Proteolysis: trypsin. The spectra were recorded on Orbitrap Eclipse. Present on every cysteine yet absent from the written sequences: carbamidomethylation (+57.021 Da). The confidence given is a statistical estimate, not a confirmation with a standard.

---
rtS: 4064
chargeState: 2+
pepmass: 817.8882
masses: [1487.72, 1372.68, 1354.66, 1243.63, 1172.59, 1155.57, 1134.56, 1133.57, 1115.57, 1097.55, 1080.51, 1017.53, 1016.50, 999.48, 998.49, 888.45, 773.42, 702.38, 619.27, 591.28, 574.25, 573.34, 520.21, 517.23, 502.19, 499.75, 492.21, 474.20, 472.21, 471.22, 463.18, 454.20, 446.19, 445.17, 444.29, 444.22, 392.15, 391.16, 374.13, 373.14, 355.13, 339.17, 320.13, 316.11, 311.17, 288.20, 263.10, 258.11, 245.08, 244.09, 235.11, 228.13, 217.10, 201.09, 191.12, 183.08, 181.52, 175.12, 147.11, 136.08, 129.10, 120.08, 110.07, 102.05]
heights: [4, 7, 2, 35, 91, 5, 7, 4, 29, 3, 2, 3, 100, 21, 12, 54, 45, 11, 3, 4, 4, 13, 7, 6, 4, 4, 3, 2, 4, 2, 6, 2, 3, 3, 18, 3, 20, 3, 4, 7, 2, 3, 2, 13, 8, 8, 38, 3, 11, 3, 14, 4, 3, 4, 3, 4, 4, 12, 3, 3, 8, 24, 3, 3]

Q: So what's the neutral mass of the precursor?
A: The expression (m/z − 1.00728) × 2 evaluates to 1633.762 Da.

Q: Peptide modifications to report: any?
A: None.

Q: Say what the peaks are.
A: 175.12: y1 +R | 288.20: y2 +L | 444.29: y4 +GV | 573.34: y5 +E | 702.38: y6 +E | 773.42: y7 +A | 888.45: y8 +D | 1016.50: y9 +Q | 1115.57: y10 +V | 1172.59: y11 +G | 1243.63: y12 +A | 1372.68: y13 +E | 263.10: b2 +FD | 392.15: b3 +E | 463.18: b4 +A | 520.21: b5 +G | 619.27: b6 +V | 998.49: y9-H2O | 999.48: y9-NH3 | 499.75: y9-H2O 2+ | 1155.57: y11-NH3 | 1354.66: y13-H2O | 374.13: b3-H2O | 445.17: b4-H2O | 502.19: b5-H2O | 235.11: a2 | 492.21: a5 | 591.28: a6 | 183.08: internal EA-H2O | 201.09: internal EA | 228.13: internal VQ | 244.09: internal QD | 245.08: internal DE | 258.11: internal EAG | 316.11: internal DEA | 373.14: internal DEAG | 102.05: E immonium | 120.08: F immonium

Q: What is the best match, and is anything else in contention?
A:
1) FDEAGVQDAEEGVLR, confident

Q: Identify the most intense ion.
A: Ion y9 is the peak at m/z 1016.50: the last 9 residues (QDAEEGVLR), charge 1+.

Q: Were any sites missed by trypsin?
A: Missed sites: 0.